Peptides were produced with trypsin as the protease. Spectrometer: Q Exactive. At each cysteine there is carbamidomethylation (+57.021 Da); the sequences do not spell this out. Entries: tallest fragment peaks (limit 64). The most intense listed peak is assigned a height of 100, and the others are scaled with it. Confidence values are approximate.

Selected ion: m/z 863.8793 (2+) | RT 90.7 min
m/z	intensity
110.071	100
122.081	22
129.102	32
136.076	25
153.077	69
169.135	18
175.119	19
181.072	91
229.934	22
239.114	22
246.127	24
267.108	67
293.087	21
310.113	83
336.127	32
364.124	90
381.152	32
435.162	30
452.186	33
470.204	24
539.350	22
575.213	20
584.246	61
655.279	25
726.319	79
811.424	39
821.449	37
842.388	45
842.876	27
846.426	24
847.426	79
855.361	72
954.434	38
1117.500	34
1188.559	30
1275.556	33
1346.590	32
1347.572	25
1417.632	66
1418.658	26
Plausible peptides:
- [Carbamyl]-HEAASAYVEAANCYK (80%)
Observed mass: 1725.744 Da
Peak labels: Imm-H 110.071 | b1+ 181.072 | b2+ 310.113 | y6+ 726.319 | y7+ 855.361 | a1+ 153.077 | y13+ 1417.632 | y4+ 584.246 | y8+ 954.434 | y9+ 1117.500 | b4+ 452.186 | y11+ 1275.556 | b3+ 381.152 | y1-H2O+ 129.102 | y12+ 1346.590 | y5+ 655.279 | Imm-Y 136.076 | y3+ 470.204